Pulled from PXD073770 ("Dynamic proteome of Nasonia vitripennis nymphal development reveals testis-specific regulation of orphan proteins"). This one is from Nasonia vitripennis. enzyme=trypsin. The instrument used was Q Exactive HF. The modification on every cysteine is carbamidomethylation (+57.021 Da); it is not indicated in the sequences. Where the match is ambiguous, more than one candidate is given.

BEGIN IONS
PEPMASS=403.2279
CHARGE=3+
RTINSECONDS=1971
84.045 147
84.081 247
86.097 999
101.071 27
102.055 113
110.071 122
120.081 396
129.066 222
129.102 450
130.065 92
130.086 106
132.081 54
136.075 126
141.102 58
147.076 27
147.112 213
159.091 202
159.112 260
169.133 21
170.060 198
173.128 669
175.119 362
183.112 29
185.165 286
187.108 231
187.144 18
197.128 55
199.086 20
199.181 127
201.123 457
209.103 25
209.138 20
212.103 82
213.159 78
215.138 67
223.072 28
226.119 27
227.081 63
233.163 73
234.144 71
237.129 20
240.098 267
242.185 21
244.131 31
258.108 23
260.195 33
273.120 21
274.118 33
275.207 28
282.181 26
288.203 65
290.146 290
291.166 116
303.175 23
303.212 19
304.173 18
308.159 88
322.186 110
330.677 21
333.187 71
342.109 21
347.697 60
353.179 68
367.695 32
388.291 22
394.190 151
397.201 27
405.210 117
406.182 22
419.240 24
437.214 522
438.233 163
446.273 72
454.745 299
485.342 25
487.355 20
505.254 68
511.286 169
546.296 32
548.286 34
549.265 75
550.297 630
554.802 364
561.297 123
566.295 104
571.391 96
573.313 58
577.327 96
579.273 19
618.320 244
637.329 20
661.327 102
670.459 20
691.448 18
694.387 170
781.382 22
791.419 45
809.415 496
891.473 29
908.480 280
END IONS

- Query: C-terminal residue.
  Lysine, i.e. K.

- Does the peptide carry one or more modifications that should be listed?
  Negative.

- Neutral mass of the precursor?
  That works out to 1206.662 Da: (m/z − 1.00728) × 3.

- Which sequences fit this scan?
  #1 VSLVDKQFGSK: confident, 99%

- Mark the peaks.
  immonium Q-17 (84.045), immonium K-17 (84.081), immonium L/I (86.097), immonium Q (101.071), immonium F (120.081), y1-18 (129.102), y1-17 (130.086), y1 (147.112), a2 (159.112), b2 (187.108), y2 (234.144), b3-18 (282.181), y3 (291.166), y6(2+) (347.697), y7(2+) (405.210), y4 (438.233), y8(2+) (454.745), y9(2+) (511.286), y5-18 (548.286), y5-17 (549.265), y10(2+) (554.802), y5 (566.295), y6 (694.387), y7 (809.415), y8 (908.480)
Further peaks fit a co-eluting peptide: WGDIASR (2+, m/z 402.70): y1 (175.119), y3 (333.187), y4 (446.273), y5 (561.297), y6 (618.320)